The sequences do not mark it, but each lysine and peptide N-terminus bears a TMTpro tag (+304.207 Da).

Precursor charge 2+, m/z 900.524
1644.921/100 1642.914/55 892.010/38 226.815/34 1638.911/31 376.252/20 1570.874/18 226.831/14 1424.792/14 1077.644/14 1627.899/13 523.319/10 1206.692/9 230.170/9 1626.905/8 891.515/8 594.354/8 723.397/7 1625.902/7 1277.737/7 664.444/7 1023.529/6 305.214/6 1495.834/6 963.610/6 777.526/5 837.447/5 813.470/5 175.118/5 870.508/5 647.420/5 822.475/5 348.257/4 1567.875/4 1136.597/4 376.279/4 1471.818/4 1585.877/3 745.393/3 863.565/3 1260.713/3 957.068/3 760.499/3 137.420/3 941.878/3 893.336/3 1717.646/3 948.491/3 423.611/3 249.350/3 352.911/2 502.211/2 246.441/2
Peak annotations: 175.118 is y1 +R, 664.444 is y3 +GK, 777.526 is y4 +L, 963.610 is y5 +W, 1077.644 is y6 +N, 1206.692 is y7 +E, 1277.737 is y8 +A, 1424.792 is y9 +F, 376.252 is b1 +A, 523.319 is b2 +F, 594.354 is b3 +A, 723.397 is b4 +E, 837.447 is b5 +N, 1023.529 is b6 +W, 1136.597 is b7 +L, 1625.902 is b9 +GK, 813.470 is b9^2+, 647.420 is y3-17, 760.499 is y4-17, 1260.713 is y8-17, 348.257 is a1, 891.515 is prec-18^2+, 892.010 is prec-17^2+, 305.214 is intact tag, 1626.905 is b9 13C, 1627.899 is b9 13C2
Proposed peptides:
- AFAENWLGKR [99%]
Mods: only the fixed ones
Calculated mass: 1799.0339 Da
Bonds covered: 8 of 9
Order not fixed by the main ion series: G8-K9

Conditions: Proteins were cut into peptides with trypsin. Instrument: Orbitrap Fusion Lumos.